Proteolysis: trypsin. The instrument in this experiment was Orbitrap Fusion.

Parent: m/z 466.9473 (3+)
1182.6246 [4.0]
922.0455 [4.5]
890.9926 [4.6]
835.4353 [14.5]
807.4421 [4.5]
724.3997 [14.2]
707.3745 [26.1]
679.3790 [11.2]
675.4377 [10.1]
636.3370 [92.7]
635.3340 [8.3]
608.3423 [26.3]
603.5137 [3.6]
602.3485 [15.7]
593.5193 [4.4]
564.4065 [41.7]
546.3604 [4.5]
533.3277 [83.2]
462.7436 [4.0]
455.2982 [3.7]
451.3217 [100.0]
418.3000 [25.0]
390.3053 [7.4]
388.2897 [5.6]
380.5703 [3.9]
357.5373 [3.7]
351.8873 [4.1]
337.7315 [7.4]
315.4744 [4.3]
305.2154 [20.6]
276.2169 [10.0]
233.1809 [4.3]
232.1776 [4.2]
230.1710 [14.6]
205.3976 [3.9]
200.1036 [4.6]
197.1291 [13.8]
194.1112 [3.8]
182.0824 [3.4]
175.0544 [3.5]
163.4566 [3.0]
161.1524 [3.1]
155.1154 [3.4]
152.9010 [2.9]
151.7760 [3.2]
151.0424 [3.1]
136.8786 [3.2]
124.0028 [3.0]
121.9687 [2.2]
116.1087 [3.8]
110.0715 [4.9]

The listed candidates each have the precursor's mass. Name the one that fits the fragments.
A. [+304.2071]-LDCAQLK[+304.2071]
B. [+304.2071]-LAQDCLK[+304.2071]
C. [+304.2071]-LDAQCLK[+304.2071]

A, sequence [+304.2071]-LDCAQLK[+304.2071]. b and y ion matches: 7 for A, 4 for B and 5 for C.

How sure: very high, 99%
Peak assignments:
m/z 175.05: int(CA)
m/z 200.10: int(AQ)
m/z 305.22: tag ion
m/z 390.31: a1
m/z 418.30: b1
m/z 451.32: y1
m/z 533.33: b2
m/z 564.41: y2
m/z 608.34: a3
m/z 636.34: b3
m/z 675.44: y3-17
m/z 679.38: a4
m/z 707.37: b4
m/z 807.44: a5
m/z 835.44: b5